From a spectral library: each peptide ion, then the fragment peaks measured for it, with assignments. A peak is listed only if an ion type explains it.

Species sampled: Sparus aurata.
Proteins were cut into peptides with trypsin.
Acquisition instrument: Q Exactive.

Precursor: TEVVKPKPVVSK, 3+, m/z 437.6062
- 129.102 | 100 (y1-H2O)
- 203.102 | 47 (a2)
- 754.478 | 36 (y7)
- 231.096 | 34 (b2)
- 529.332 | 21 (y5)
- 147.112 | 18 (y1)
- 540.858 | 17 (y10(2+))
- 102.055 | 17 (imm E)
- 234.144 | 15 (y2)
- 441.790 | 15 (y8(2+))
- 226.154 | 14 (int(KP))
- 171.148 | 13 (int(VV-CO))
- 130.086 | 11 (y1-NH3)
- 213.086 | 10 (b2-H2O)
- 228.170 | 8 (int(VK))
- 605.379 | 7 (y11(2+))
- 882.572 | 7 (y8)
- 333.212 | 6 (y3)
- 491.324 | 6 (y9(2+))
- 197.127 | 6 (int(PV))
- 265.170 | 6 (y5(2+))
- 169.133 | 5 (int(PV-CO))
- 521.343 | 5 (int(PKPVV))
- 229.117 | 5 (int(EV))
- 201.122 | 5 (int(EV-CO))
- 330.164 | 4 (b3)
- 736.467 | 4 (y7-H2O)
- 377.743 | 4 (y7(2+))
- 596.374 | 4 (y11-H2O(2+))
- 216.133 | 4 (y2-H2O)
- 199.143 | 4 (int(VV))
- 296.196 | 4 (int(PVV))
- 432.280 | 2 (y4)
Est. probability: 99%

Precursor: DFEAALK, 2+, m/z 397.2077
- 86.097 | 100 (imm L/I)
- 235.106 | 82 (a2)
- 120.080 | 46 (imm F)
- 129.102 | 28 (y1-H2O)
- 147.112 | 26 (y1)
- 84.081 | 22 (imm K-NH3)
- 531.311 | 21 (y5)
- 402.268 | 16 (y4)
- 88.039 | 15 (a1)
- 260.195 | 14 (y2)
- 130.086 | 14 (y1-NH3)
- 272.122 | 14 (int(EAA))
- 102.055 | 12 (imm E)
- 84.044 | 11 (imm E-H2O)
- 331.232 | 7 (y3)
- 263.101 | 7 (b2)
- 513.300 | 7 (y5-H2O)
- 201.086 | 5 (int(EA))
- 245.091 | 5 (b2-H2O)
- 173.091 | 3 (int(EA-CO))
- 254.112 | 3 (int(EAA-H2O))
- 242.185 | 3 (y2-H2O)
Est. probability: 99%

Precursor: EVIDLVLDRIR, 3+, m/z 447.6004
- 500.298 | 100 (y8(2+))
- 442.784 | 71 (y7(2+))
- 201.122 | 57 (a2)
- 556.839 | 48 (y9(2+))
- 229.117 | 29 (b2)
- 222.654 | 23 (y3(2+))
- 386.242 | 22 (y6(2+))
- 175.118 | 18 (y1)
- 655.384 | 14 (y5-NH3)
- 336.709 | 10 (y5(2+))
- 185.164 | 10 (int(VI-CO))
- 102.055 | 10 (a1)
- 444.301 | 9 (y3)
- 754.452 | 8 (y6-NH3)
- 211.106 | 7 (b2-H2O)
- 542.300 | 6 (y4-NH3)
- 342.199 | 5 (b3)
- 328.183 | 4 (int(VID))
- 672.411 | 4 (y5)
- 654.401 | 4 (y5-H2O)
- 288.201 | 4 (y2)
- 213.158 | 4 (int(VI))
- 491.790 | 3 (y8-NH3(2+))
- 606.874 | 3 (y10(2+) iso1)
- 606.373 | 3 (y10(2+))
Est. probability: 99%

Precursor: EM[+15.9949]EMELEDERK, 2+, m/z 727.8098
- 789.406 | 100 (y6)
- 676.323 | 85 (y5)
- 918.449 | 84 (y7)
- 432.255 | 81 (y3)
- 388.116 | 80 (b3-H2O)
- 129.102 | 73 (y1-H2O)
- 259.074 | 57 (b2-H2O)
- 102.055 | 53 (a1)
- 718.799 | 51 (prec-H2O(2+))
- 695.808 | 49 (prec-CH4SO(2+))
- 1049.489 | 48 (y8)
- 147.112 | 46 (y1)
- 547.282 | 42 (y4)
- 1178.530 | 40 (y9)
- 277.085 | 38 (b2)
- 233.095 | 31 (int(EM-CO))
- 261.089 | 30 (int(EM))
- 303.212 | 30 (y2)
- 519.155 | 27 (b4-H2O)
- 213.086 | 25 (b2-CH4SO)
- 130.086 | 23 (y1-NH3)
- 243.079 | 22 (int(EM-H2O))
- 900.434 | 20 (y7-H2O)
- 406.126 | 18 (b3)
- 342.128 | 16 (b3-CH4SO)
- 525.248 | 16 (y8(2+))
- 104.053 | 15 (imm M)
- 658.313 | 15 (y5-H2O)
- 648.191 | 14 (b5-H2O)
Est. probability: 99%

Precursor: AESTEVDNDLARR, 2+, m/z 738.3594
- 372.707 | 100 (y6(2+))
- 175.118 | 79 (y1)
- 638.315 | 65 (y11(2+))
- 515.339 | 51 (y4)
- 201.086 | 46 (b2)
- 744.408 | 38 (y6)
- 729.354 | 37 (prec-H2O(2+))
- 173.091 | 33 (a2)
- 842.408 | 31 (y7-NH3)
- 859.434 | 29 (y7)
- 479.755 | 26 (y8(2+))
- 102.055 | 23 (imm E)
- 941.477 | 22 (y8-NH3)
- 300.117 | 18 (int(EST-H2O))
- 727.380 | 17 (y6-NH3)
- 112.087 | 15 (imm R-NH3)
- 1301.594 | 15 (b12)
- 288.117 | 14 (b3)
- 594.796 | 14 (y10(2+))
- 371.154 | 13 (b4-H2O)
- 201.122 | 13 (int(EV-CO))
- 1070.518 | 12 (y9-NH3)
- 318.128 | 12 (int(EST))
- 430.221 | 12 (y7(2+))
- 732.301 | 11 (b7)
- 518.209 | 11 (b5)
- 500.197 | 11 (b5-H2O)
- 498.313 | 11 (y4-NH3)
- 229.118 | 10 (int(EV))
- 231.097 | 10 (int(TE))
- 1258.590 | 10 (y11-NH3)
- 961.369 | 9 (b9)
- 702.834 | 9 (y12(2+))
- 385.230 | 9 (y3-NH3)
- 726.397 | 9 (y6-H2O)
- 630.367 | 8 (y5)
- 1171.564 | 7 (y10-NH3)
- 629.802 | 7 (y11-NH3(2+))
Est. probability: 99%

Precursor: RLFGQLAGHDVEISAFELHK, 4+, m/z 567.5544
- 662.340 | 100 (b12(2+))
- 548.285 | 79 (b10(2+))
- 597.820 | 46 (b11(2+))
- 673.363 | 31 (y5)
- 831.433 | 31 (y7)
- 284.170 | 28 (y2)
- 201.122 | 28 (int(IS))
- 602.337 | 27 (b5)
- 753.393 | 21 (b14-H2O(2+))
- 744.400 | 21 (y6)
- 266.160 | 18 (y2-H2O)
- 526.296 | 17 (y4)
- 186.086 | 16 (int(GQ))
- 229.117 | 15 (int(VE))
- 843.482 | 14 (b8)
- 215.138 | 14 (int(EI-CO))
- 251.149 | 12 (int(LH))
- 397.254 | 12 (y3)
- 337.185 | 12 (y5(2+))
- 786.460 | 11 (b7)
- 173.127 | 10 (int(IS-CO))
- 490.777 | 10 (b9(2+))
- 381.150 | 9 (int(AGHD))
- 310.113 | 9 (int(GHD))
- 508.284 | 9 (y4-H2O)
- 277.117 | 8 (int(FE))
- 416.221 | 8 (y7(2+))
- 195.087 | 8 (int(GH))
- 253.092 | 8 (int(HD))
- 243.132 | 8 (int(EI))
- 159.075 | 8 (int(SA))
- 715.422 | 8 (b6)
- 527.262 | 8 (int(FELH))
- 183.112 | 8 (int(IS-H2O))
Est. probability: 99%